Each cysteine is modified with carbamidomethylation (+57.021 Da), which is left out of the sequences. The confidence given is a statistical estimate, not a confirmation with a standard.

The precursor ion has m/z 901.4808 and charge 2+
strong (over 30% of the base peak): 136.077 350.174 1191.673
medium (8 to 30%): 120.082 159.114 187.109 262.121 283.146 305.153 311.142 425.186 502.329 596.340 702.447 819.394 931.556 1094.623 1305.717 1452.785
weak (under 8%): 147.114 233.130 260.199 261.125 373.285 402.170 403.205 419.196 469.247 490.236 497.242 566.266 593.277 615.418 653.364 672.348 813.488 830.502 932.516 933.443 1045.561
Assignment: SVYFNPYTQSIEILK
Match confidence: confident
Alternatives: nothing close
Elemental formula: C85H128N18O25
Error: +9.6 ppm
Bonds covered: 13 of 14
Protein match: Tryptophan 5-hydroxylase 2 (TPH2, Q8IWU9)
Protein positions: 444-458
Precursor neutral mass: 1800.947 Da
Order not fixed by the main ion series: S1-V2
Assigned peaks: 120.082 -> Imm-F, 136.077 -> Imm-Y, 147.114 -> y1, 159.114 -> a2, 187.109 -> b2, 233.130 -> PY-CO internal, 260.199 -> y2, 261.125 -> PY internal, 262.121 -> FN internal, 283.146 -> YF-CO internal, 311.142 -> YF internal, 350.174 -> b3, 373.285 -> y3, 425.186 -> YFN internal, 469.247 -> a4, 490.236 -> PYTQ internal, 497.242 -> b4, 502.329 -> y4, 593.277 -> b5-H2O, 596.340 -> y10++, 615.418 -> y5, 653.364 -> y11++, 702.447 -> y6, 830.502 -> y7, 931.556 -> y8, 1094.623 -> y9, 1191.673 -> y10, 1305.717 -> y11, 1452.785 -> y12

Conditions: The sample analysed here came from Homo sapiens. Fragmentation technique: HCD.